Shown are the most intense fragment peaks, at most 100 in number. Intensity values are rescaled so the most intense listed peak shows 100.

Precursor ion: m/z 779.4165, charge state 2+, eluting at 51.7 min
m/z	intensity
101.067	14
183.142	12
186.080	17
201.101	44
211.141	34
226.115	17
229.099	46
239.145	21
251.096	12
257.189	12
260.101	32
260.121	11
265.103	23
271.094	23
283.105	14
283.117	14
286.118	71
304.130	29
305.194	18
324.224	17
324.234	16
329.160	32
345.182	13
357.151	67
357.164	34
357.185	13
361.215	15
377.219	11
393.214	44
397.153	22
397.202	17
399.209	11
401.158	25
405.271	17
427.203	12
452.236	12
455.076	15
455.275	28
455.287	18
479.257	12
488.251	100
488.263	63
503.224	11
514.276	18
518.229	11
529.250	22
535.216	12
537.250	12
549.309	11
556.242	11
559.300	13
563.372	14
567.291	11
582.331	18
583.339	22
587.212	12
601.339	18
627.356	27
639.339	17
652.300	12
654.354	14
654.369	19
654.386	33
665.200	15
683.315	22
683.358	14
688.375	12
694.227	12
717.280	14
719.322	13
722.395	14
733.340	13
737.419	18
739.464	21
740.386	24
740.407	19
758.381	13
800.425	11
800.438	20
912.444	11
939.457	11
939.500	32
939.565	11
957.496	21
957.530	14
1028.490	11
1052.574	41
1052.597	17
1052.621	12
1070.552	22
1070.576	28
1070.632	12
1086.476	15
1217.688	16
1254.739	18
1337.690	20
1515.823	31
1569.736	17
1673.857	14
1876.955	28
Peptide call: MATPLLMQALPMGAL
Estimated confidence: 90%
PTMs: none | Calculated mass: 1556.8129 Da | Share of listed intensity explained: 28% | Cleavages seen: 6 of 14 | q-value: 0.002 | Organism: Homo sapiens | Precursor neutral mass: 1556.818 Da | Stretches of unproven order: M1-T3, P4-L5, Q8-A9, P11-L15
Peak assignments: 286.118 -> b3-18; 304.130 -> b3; 324.234 -> int PLL; 357.164 -> int PMGA; 399.209 -> int LPMG; 455.275 -> int PLLM; 488.251 -> y5; 514.276 -> b5; 601.339 -> y6; 627.356 -> b6; 654.369 -> int PLLMQA; 740.386 -> b7-18; 758.381 -> b7; 800.438 -> y8; 939.500 -> b9-18; 957.496 -> b9; 1052.574 -> b10-18; 1070.576 -> b10; 1254.739 -> y12; 1337.690 -> b13-18

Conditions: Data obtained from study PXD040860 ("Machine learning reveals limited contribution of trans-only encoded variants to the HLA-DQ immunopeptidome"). The sample analysed here came from Homo sapiens. Recorded for this sample: run type: fraction series; strain: IHW09093; material: HLA-homozygous B lymphoblastoid cells; medium: RPMI with 15% fetal bovine serum and sodium pyruvate; extract: HLA-DQ-bound peptides (SPVL3 antibody affinity eluate); fraction: RP-HPLC fraction 28. A protease was not used on the sample before the peptides were measured. Mass spectrometer used: TripleTOF 5600.